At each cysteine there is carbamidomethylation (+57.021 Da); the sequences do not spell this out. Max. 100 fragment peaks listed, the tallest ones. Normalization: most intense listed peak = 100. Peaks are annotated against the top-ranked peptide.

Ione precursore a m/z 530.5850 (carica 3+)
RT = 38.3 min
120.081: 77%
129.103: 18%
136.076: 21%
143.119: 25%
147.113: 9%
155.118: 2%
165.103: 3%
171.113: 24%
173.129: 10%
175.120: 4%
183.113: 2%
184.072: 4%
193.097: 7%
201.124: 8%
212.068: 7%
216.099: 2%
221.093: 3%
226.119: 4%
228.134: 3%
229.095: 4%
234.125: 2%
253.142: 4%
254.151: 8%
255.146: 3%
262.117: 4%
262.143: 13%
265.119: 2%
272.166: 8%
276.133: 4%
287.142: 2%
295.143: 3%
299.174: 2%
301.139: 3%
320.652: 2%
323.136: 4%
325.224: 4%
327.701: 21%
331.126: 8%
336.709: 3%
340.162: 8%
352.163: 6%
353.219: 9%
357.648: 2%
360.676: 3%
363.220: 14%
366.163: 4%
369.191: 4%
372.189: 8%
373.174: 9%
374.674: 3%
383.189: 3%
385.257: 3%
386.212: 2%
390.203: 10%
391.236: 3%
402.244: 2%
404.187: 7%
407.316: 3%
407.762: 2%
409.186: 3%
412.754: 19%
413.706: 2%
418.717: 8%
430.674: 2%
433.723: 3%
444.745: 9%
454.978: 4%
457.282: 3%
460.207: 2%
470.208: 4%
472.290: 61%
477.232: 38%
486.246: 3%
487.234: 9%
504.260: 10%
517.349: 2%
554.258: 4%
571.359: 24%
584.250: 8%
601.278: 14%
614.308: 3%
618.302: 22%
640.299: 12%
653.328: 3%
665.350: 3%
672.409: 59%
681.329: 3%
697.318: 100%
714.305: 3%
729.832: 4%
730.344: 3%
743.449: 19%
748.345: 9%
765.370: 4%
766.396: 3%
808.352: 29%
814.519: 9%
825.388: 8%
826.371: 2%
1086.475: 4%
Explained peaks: y1 = 147.113, y2 = 262.143, y3 = 390.203, y4 = 477.232, y5 = 640.299, y5^2 = 320.652, y6 = 697.318, y7 = 825.388, y11^2 = 681.329, b2 = 229.095, b4 = 504.260, b5 = 618.302, b6 = 765.370, b6^2 = 383.189, y1-H2O = 129.103, y3-H2O = 372.189, y3-NH3 = 373.174, y4-NH3 = 460.207, y7-NH3 = 808.352, y7-H2O^2 = 404.187, y12-NH3^2 = 729.832, b2-NH3 = 212.068, b3-NH3 = 340.162, b4-H2O = 486.246, b4-NH3 = 487.234, b5-NH3 = 601.278, b5-NH3^2 = 301.139, b6-NH3 = 748.345, b6-NH3^2 = 374.674, int(GY-CO) = 193.097, int(SQ) = 216.099, int(GY) = 221.093, int(FQ) = 276.133, int(SQD) = 331.126, int(FNF) = 409.186, Imm-F = 120.081, Imm-Y = 136.076
Call: NNKFNFQGYSQDK (high, 99%)
PTMs: none; Cleavages seen: 10 of 12; Stretches of unproven order: K3-F4

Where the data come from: Sample from Homo sapiens. The digestion used trypsin. Fragmentation technique: HCD.